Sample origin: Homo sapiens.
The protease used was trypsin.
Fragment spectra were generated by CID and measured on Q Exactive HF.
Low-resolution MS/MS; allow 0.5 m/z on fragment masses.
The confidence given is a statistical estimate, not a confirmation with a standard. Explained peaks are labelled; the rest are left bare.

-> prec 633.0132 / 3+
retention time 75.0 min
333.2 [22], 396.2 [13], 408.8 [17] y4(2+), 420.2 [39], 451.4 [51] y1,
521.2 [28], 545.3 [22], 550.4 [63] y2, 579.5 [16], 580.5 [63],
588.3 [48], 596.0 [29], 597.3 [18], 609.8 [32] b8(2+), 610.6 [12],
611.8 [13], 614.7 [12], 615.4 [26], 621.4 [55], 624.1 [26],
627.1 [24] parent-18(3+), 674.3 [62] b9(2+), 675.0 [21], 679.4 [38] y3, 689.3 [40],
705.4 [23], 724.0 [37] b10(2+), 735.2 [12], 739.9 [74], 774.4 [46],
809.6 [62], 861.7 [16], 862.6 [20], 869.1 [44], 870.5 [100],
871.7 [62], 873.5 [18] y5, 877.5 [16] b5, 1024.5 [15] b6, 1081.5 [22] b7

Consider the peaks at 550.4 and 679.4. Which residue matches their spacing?
The two peaks differ by 129.0; this matches glutamate (E), residue mass 129.0.

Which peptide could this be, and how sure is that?
[TMTpro]-GLC[Carbamidomethyl]NQFGHEVK[TMTpro] (0.99)

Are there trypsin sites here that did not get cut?
Count: 0.